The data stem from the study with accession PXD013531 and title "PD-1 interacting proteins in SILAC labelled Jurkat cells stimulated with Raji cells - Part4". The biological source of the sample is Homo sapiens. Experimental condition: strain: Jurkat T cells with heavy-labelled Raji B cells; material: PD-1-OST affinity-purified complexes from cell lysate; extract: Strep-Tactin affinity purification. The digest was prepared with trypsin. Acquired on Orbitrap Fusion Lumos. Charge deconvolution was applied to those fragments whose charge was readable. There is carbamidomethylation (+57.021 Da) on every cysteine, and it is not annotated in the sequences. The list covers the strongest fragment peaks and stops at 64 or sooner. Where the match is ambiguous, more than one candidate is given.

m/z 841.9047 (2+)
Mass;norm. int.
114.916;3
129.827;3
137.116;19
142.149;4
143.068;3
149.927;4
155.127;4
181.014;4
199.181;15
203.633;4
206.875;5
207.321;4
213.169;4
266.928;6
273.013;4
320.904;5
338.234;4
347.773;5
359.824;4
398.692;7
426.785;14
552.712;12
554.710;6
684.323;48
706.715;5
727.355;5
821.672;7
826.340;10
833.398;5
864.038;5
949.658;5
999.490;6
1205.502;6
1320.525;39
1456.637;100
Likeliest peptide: LIK[Label:13C(6)15N(2)]DDEYNPCQGSK[Label:13C(6)15N(2)]
Assignment confidence: 85%
Mods: a heavy SILAC label on K3 and a heavy SILAC label on K14; Formula: C58[13C]12H111N15[15N]4O26S; Order not fixed by the main ion series: D5-N8, P9-S13
Peak annotations: 1456.637 y12, 684.323 y6, 1320.525 y11, 137.116 y1-H2O, 199.181 a2, 999.490 b8, 1205.502 y10, 833.398 p-NH3 2+, 155.127 y1